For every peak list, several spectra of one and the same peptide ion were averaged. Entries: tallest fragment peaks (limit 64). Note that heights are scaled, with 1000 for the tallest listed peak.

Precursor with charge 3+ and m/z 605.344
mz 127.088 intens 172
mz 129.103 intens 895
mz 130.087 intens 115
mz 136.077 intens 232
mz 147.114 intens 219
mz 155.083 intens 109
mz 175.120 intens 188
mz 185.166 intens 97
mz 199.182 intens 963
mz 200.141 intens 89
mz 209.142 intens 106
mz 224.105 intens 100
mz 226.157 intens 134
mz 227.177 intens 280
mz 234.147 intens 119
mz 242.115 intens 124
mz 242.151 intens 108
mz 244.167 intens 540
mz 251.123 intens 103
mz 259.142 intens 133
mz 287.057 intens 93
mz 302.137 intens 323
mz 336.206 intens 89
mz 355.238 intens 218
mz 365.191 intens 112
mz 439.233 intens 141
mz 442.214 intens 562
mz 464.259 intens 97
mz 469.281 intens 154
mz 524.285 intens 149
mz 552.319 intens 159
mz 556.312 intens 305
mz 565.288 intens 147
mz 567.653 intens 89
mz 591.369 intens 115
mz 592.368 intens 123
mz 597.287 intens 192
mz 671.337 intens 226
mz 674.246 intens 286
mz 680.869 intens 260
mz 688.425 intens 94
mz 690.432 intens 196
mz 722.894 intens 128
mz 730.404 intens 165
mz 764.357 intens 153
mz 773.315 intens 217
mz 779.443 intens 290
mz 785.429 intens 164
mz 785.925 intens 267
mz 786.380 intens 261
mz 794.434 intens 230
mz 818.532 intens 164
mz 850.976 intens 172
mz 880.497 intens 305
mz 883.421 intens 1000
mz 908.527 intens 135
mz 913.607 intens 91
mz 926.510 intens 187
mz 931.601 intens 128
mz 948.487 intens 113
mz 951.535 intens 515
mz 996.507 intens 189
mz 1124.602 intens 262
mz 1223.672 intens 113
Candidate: IIQVHVKIPDDSPQPK (confident)
PTMs: none | Theoretical neutral mass: 1813.0098 Da
Annotated peaks: y8+ at 883.421, a2+ at 199.182, y1-H2O+ at 129.103, y8++ at 442.214, y2+ at 244.167, y5+ at 556.312, b2+ at 227.177, y14-H2O++ isotope at 785.925, y10+ at 1124.602, y12++ at 680.869, y14++ at 794.434, y6+ at 671.337, y1+ at 147.114, b3+ at 355.238, b6+ at 690.432, y9+ at 996.507, y15++ at 850.976, y13++ at 730.404, b7+ at 818.532, y14-H2O++ at 785.429, y4+ at 469.281, y2-H2O+ at 226.157, y1-NH3+ at 130.087, b5+ at 591.369, y11+ at 1223.672, int QVH at 365.191, int IQ at 242.151, int QVHV at 464.259, b8-H2O+ at 913.607, int VHV at 336.206, y15+++ at 567.653

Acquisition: Organism(s): Escherichia coli. These are HCD spectra.